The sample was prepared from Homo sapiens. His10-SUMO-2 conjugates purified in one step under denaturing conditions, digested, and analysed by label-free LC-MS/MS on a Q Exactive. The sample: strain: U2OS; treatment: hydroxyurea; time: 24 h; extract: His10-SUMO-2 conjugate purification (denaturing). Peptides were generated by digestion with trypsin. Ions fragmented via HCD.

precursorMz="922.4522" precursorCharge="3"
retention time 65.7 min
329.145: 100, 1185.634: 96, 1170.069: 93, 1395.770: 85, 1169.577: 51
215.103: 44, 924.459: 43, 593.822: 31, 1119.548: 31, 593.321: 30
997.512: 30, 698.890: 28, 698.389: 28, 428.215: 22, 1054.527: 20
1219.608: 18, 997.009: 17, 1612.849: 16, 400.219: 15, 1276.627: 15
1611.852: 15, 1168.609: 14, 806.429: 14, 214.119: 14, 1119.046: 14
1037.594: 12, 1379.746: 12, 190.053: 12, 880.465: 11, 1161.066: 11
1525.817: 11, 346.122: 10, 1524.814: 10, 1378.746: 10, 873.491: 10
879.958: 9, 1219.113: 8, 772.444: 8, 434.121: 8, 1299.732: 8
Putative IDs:
- DVNVTEDFSFSEPLPNTTNQQRVK (99%)
Modified residues: none | Chemical formula: C119H185N33O43 | Calculated mass: 2764.3304 Da | Precursor error: +1.6 ppm | Explained intensity: 91% | Cleavages seen: 13 of 23 | Taxon: Homo sapiens | Order not shown by the fragments: D1-V2, F8-S9, P13-L14, P15-T17, N19-K24
Matched peaks:
mz,ion
214.119,int(VN)
215.103,b2
329.145,b3
346.122,int(TED)
400.219,a4
428.215,b4
593.321,y10++
593.822,y10++ iso1
698.389,y12++
698.890,y12++ iso1
772.444,y6
806.429,y14++
873.491,y7
879.958,y15++
880.465,y15++ iso1
997.009,y17++
997.512,y17++ iso1
1054.527,y18++
1119.046,y19++
1119.548,y19++ iso1
1161.066,y20-NH3++
1168.609,y10-NH3
1169.577,y20++
1170.069,y20++ iso1
1185.634,y10
1219.113,y21++
1219.608,y21++ iso1
1378.746,y12-NH3
1379.746,y12-NH3 iso1
1395.770,y12
1524.814,y13
1525.817,y13 iso1
1611.852,y14
1612.849,y14 iso1